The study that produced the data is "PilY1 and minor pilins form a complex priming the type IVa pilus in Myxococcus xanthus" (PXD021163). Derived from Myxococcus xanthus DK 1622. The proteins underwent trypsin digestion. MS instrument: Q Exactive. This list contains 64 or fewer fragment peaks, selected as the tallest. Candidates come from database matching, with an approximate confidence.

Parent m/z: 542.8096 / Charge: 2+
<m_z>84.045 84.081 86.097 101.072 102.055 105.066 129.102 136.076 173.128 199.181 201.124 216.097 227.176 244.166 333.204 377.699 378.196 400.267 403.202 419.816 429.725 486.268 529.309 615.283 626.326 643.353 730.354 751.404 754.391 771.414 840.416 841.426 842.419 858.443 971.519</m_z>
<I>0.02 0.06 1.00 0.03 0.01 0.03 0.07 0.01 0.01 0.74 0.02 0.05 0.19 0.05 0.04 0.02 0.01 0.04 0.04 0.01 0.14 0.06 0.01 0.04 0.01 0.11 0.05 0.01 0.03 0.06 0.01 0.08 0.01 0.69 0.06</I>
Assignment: IISQNERPK
ID confidence: near certain, 99%
Modified residues: none; Elemental formula: C46H81N15O15; Calculated mass: 1083.6037 Da; Backbone bonds with an ion: 7 of 8; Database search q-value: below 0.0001; Protein: Phosphate acyltransferase (plsX, Q1D9B1); Residues: 181-189; Order not fixed by the main ion series: P8-K9
Peak identities:
E-H2O immonium 84.045
K-NH3 immonium 84.081
L/I immonium 86.097
Q immonium 101.072
E immonium 102.055
y1-H2O 129.102
internal-IS-CO 173.128
a2 199.181
internal-IS 201.124
internal-SQ 216.097
b2 227.176
y2 244.166
y6-NH3 2+ 377.699
y3 400.267
y7 2+ 429.725
y8 2+ 486.268
y4 529.309
y5-NH3 626.326
y5 643.353
y6-NH3 754.391
y6 771.414
y7 858.443
y8 971.519